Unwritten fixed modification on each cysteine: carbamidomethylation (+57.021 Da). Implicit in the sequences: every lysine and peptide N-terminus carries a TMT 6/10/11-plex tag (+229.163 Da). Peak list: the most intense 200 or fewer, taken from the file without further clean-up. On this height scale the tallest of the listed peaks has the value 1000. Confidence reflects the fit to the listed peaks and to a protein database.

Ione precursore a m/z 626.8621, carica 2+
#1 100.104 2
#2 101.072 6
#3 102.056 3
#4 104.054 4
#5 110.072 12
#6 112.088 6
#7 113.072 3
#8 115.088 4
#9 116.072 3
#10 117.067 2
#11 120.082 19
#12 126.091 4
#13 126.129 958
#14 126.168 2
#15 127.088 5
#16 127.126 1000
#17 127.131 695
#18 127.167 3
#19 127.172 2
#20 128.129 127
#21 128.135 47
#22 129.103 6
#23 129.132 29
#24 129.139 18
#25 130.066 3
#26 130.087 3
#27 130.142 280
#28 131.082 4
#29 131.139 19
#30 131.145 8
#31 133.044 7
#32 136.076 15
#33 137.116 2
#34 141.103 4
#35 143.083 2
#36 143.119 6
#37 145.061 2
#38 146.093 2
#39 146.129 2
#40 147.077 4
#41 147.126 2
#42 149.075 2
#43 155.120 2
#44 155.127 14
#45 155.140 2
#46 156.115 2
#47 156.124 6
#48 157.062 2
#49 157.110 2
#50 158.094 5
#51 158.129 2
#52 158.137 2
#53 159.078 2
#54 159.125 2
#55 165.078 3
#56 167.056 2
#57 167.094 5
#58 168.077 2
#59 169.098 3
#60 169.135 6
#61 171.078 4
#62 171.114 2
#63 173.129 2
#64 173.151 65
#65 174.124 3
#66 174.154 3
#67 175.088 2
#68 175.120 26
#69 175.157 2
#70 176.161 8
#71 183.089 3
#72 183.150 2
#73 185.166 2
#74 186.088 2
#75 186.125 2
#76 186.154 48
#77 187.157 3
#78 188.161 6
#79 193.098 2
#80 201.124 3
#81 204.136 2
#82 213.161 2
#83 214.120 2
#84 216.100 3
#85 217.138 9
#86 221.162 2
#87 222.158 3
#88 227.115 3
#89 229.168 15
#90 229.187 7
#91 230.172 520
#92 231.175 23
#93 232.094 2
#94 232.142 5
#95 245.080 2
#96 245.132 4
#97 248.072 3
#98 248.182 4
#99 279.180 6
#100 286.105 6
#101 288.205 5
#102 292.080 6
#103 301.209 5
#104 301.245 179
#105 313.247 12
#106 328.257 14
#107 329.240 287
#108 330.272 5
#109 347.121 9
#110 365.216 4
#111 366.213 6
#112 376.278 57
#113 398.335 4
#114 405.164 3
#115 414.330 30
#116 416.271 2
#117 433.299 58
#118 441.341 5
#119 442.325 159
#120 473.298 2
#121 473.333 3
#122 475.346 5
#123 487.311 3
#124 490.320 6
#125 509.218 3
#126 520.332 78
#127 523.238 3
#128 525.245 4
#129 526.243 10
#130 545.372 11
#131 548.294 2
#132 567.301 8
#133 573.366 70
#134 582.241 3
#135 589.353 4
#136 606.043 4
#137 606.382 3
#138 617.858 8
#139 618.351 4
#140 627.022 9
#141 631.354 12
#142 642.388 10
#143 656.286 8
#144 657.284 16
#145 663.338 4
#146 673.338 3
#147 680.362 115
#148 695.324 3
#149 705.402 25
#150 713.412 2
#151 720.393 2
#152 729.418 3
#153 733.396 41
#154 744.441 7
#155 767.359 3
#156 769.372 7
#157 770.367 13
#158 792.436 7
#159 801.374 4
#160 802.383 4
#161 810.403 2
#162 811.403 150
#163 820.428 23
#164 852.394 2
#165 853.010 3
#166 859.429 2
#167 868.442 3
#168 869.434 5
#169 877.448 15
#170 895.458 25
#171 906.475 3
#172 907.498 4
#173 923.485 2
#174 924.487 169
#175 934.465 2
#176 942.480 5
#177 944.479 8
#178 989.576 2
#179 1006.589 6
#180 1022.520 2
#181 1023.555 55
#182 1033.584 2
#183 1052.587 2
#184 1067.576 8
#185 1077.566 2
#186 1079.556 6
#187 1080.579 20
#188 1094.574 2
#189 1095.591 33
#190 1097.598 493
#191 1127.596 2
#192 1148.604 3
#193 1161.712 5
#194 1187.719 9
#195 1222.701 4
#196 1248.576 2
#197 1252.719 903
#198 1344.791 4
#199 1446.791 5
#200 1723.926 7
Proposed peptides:
  VIMCSGK (very strong)
Elemental formula: C48[13C]8H99N11[15N]2O14S2
Precursor mass error: +0.9 ppm
Explained intensity: 81%
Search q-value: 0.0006
Fragment ions: 104.054 [immonium M], 126.129 [reporter], 127.126 [reporter], 127.131 [reporter], 128.129 [reporter], 128.135 [reporter], 129.132 [reporter], 129.139 [reporter], 130.142 [reporter], 131.139 [reporter], 131.145 [reporter], 133.044 [immonium C(cam)], 230.172 [cleaved tag], 231.175 [cleaved tag iso1], 301.245 [a1], 329.240 [b1], 376.278 [y1], 405.164 [int IMC], 414.330 [a2], 416.271 [y2-17], 433.299 [y2], 442.325 [b2], 520.332 [y3], 545.372 [a3], 573.366 [b3], 617.858 [p-18^2+], 618.351 [p-17^2+], 663.338 [y4-17], 680.362 [y4], 705.402 [a4], 733.396 [b4], 792.436 [a5], 811.403 [y5], 820.428 [b5], 877.448 [b6], 906.475 [y6-18], 924.487 [y6], 1252.719 [p]

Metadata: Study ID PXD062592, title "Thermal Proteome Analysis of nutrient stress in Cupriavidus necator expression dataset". Species of origin: Cupriavidus necator H16. Sample conditions: strain: H16; material: cells. Protein digestion was performed with trypsin. Measured on Q Exactive. The peak lists were processed by MaxQuant, which moves fragments of known charge to their 1+ m/z.